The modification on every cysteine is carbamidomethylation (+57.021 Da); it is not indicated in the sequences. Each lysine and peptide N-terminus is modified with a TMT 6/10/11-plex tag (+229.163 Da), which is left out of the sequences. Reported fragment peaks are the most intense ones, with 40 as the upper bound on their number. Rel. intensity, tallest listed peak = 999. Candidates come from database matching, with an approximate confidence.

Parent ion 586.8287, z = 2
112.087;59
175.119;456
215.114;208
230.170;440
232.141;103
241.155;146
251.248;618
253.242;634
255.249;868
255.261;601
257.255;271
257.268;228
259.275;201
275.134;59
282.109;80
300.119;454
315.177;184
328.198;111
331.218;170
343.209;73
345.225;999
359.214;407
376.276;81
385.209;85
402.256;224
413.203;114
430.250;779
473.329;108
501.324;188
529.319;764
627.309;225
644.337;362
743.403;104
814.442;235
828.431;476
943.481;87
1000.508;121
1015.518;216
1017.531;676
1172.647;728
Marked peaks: 175.119 y1, 232.141 y2, 345.225 y3, 644.337 y6, 743.403 y7, 814.442 y8, 359.214 b1, 430.250 b2, 529.319 b3, 828.431 b6, 215.114 y2-NH3, 328.198 y3-NH3, 627.309 y6-NH3, 331.218 a1, 402.256 a2, 501.324 a3, 1172.647 p, 282.109 internal PSD-H2O, 300.119 internal PSD, 413.203 internal PSDL, 112.087 immonium R-NH3, 230.170 whole tag
Best match: EAVPSDLGR
Reliability: confident
Mods: only the fixed ones
Chemical formula: C47[13C]4H86N13[15N]O17
Calculated mass: 1171.6400 Da
Precursor error: +2.4 ppm
Bonds covered: 6 of 8
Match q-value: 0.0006
Source protein: Spectrin beta chain (A0A3Q2GIH4)
Species: Cyprinodon variegatus
Residues whose order the peaks leave open: P4-D6

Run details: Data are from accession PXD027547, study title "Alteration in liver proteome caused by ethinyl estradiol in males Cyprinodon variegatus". organism=Cyprinodon variegatus. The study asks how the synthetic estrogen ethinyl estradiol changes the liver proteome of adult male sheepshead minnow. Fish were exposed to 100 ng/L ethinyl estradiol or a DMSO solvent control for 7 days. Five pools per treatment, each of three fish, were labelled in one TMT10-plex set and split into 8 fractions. Experimental condition: run type: fraction series; material: liver; sex: male; TMT mix: 5 ethinyl estradiol 100 ng/L pools and 5 solvent control (DMSO) pools; time: 7 days exposure. For digestion, trypsin was used. The experiment used LTQ Orbitrap Elite as its mass spectrometer.